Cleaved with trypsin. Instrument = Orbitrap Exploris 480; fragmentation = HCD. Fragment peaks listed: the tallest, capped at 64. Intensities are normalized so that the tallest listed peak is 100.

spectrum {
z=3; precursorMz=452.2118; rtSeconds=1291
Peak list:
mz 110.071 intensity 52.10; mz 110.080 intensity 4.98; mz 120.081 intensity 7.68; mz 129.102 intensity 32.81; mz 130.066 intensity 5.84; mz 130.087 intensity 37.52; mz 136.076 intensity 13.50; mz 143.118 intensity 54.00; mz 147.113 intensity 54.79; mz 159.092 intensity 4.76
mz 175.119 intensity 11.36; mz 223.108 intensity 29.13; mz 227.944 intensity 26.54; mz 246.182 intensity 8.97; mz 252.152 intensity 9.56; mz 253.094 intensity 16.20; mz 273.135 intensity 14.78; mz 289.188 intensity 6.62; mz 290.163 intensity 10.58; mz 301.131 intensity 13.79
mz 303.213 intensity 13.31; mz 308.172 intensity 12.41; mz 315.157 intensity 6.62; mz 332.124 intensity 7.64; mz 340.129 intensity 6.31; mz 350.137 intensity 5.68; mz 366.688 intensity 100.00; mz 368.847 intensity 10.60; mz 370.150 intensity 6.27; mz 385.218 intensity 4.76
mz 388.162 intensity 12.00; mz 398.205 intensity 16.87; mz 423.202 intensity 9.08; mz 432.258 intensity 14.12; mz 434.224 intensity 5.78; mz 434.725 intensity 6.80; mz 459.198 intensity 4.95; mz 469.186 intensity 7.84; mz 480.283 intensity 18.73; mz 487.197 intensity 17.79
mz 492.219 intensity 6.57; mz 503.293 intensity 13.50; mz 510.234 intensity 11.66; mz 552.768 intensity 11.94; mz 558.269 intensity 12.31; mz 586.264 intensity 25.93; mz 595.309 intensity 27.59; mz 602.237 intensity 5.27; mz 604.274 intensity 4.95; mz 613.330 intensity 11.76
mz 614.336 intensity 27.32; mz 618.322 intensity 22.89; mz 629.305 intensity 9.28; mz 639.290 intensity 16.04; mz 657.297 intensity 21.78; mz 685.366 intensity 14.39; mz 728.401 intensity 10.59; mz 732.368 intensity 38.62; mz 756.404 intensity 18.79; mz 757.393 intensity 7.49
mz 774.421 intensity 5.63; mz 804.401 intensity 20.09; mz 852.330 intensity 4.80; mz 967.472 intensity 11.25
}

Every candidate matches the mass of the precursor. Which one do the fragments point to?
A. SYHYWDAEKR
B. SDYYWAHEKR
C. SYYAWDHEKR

A - SYHYWDAEKR. Ion matches (b and y): 11 for A, 3 for B and 4 for C.

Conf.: almost certain, 99%
Ions assigned:
Imm-H	110.071
a2+	223.108
y5+	618.322
y6+	804.401
y3+	432.258
Imm-Y	136.076
y4+	503.293
y2+	303.213
b3+	388.162
y8++	552.768
y1+	175.119
y7+	967.472
y8+++	368.847
y4++	252.152
b3-H2O+	370.150
int. HYWD	602.237
b6+	852.330
Imm-W	159.092
Likely interfering peptide: GIHDSFVK (2+, m/z 451.74): y1+ 147.113, y2+ 246.182, b3+ 308.172, b4+ 423.202, y4+ 480.283, b5+ 510.234, y5+ 595.309, b6+ 657.297, y6+ 732.368